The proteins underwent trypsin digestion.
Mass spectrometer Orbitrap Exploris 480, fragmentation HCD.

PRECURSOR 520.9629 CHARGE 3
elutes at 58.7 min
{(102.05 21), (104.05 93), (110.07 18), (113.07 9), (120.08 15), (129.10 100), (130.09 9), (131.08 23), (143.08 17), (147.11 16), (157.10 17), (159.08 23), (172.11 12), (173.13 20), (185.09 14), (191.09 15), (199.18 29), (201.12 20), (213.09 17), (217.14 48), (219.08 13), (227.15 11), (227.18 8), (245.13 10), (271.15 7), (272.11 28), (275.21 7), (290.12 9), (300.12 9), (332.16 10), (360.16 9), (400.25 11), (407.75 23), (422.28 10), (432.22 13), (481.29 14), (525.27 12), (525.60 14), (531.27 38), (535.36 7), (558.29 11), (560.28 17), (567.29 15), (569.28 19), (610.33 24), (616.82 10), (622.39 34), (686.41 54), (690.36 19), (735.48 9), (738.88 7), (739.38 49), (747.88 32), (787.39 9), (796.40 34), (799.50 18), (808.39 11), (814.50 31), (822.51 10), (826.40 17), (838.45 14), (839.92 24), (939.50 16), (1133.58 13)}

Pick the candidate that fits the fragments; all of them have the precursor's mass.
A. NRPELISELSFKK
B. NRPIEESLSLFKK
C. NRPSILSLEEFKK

Candidate B.

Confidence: high, 99%
Ions assigned: {"y1": 147.11, "y2": 275.21, "y3": 422.28, "y4": 535.36, "y5": 622.39, "y6": 735.48, "y7": 822.51, "b2": 271.15, "b4": 481.29, "b5": 610.33, "b6": 739.38, "b7": 826.40, "b8": 939.50, "y1-H2O": 129.10, "y1-NH3": 130.09, "b7-H2O": 808.39, "imm(E)": 102.05, "imm(F)": 120.08}
Further peaks fit a co-eluting peptide: ASMISPDFVGHTVAVHNGNK [z=4] - b2 159.08, b3 290.12, y4 432.22, y5 569.28, y8 838.45, y11 1133.58